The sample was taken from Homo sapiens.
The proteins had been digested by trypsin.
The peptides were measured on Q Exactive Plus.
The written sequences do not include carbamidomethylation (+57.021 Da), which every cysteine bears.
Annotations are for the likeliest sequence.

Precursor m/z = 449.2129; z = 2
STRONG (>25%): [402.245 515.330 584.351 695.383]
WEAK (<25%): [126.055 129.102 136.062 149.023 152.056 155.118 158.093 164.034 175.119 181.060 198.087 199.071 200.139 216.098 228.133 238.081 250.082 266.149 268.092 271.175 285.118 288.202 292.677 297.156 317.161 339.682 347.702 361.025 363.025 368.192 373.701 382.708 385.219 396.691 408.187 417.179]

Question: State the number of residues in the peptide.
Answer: Residue count: 7.

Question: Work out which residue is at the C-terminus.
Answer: It is arginine (R).

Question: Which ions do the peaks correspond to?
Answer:
y1-NH3: 158.09
y1: 175.12
b2-H2O: 198.09
b2-NH3: 199.07
int(LN-CO): 200.14
b2: 216.10
int(LN): 228.13
y2-NH3: 271.18
b3-H3PO4: 285.12
y2: 288.20
y5-H3PO4 2+: 292.68
y3-NH3: 385.22
y6-H2O 2+: 396.69
y3: 402.25
y4: 515.33
y5-H3PO4: 584.35

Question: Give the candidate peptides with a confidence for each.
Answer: SQS[Phospho]LNIR, probability 99%

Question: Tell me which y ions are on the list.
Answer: y1, y2, y3 and y4.

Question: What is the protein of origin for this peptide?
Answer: Phosphatidylinositol 4-phosphate 3-kinase C2 domain-containing subunit alpha (PIK3C2A, O00443), residues 336 to 342.